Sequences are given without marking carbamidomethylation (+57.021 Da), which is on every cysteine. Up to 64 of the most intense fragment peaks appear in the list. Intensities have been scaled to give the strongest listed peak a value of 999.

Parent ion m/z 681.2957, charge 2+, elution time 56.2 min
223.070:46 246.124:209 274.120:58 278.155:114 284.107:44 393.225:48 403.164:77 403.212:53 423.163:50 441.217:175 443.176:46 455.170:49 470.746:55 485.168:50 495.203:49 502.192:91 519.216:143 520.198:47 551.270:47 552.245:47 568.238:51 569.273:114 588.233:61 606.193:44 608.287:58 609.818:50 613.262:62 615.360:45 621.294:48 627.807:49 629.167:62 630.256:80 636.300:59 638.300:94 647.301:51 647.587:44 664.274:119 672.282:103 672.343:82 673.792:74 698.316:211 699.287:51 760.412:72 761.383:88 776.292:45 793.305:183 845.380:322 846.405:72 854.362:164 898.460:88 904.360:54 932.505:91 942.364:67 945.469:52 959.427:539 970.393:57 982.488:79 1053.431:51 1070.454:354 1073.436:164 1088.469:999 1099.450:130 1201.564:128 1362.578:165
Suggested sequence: CIENFEQYMK (firm, 99%)
Modified residues: only the fixed ones
Mass error: -1.7 ppm
Explained intensity: 57%
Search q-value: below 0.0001
Source protein: EGF-like domain-containing protein (LOC106606371, A0A1S3S0Q1)
Residues: 273-282
What each peak is: 246.124 is a2 | 274.120 is b2 | 278.155 is y2 | 403.164 is b3 | 441.217 is y3 | 519.216 is NFEQ internal | 552.245 is y4-NH3 | 568.238 is FEQY internal | 569.273 is y4 | 664.274 is b5 | 672.282 is precursor-H2O++ | 698.316 is y5 | 776.292 is b6-NH3 | 793.305 is b6 | 845.380 is y6 | 904.360 is b7-NH3 | 959.427 is y7 | 1070.454 is y8-H2O | 1088.469 is y8 | 1201.564 is y9

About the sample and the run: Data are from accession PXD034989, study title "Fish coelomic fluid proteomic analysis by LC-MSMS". Peptides were produced with trypsin as the protease. The experiment used timsTOF Pro as its mass spectrometer.